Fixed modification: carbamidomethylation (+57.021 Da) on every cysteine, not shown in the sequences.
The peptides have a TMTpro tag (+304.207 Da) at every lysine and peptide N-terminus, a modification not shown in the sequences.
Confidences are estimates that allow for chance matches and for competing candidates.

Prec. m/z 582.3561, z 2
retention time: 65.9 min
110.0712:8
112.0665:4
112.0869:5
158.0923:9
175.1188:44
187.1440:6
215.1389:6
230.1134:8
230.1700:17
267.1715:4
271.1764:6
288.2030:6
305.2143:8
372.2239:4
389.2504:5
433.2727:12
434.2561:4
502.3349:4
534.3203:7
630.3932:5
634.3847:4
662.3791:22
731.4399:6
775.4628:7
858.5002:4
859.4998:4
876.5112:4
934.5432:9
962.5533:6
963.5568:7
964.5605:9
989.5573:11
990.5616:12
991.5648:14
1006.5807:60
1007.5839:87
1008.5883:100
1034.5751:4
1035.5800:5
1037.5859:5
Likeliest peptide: QTQITLR
Match confidence: firm, 99%
Molecular formula: C44[13C]7H91N13[15N]2O15
Share of listed intensity explained: 30%
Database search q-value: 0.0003
From protein: Nephronectin (NPNT, Q6UXI9)
Protein positions: 522-528
Taxon: Homo sapiens
Neutral mass: 1162.698 Da
Residues whose order the peaks leave open: none
Explained peaks: y1 175.1188, b3 662.3791, b1 433.2727, y1-17 158.0923, cleaved tag 305.2143, b2 534.3203, b4 775.4628, y6 731.4399, y2 288.2030, y2-17 271.1764, imm. R-17 112.0869, y5 630.3932, y3 389.2504, y3-17 372.2239, b5 876.5112, b5-18 13C 859.4998, b5-18 858.5002, a3 634.3847, y4 502.3349

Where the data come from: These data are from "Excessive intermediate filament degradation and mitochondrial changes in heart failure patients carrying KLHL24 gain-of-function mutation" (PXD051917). The sample under study is from Homo sapiens. For digestion, trypsin was used. These are HCD spectra acquired on Orbitrap Exploris 480.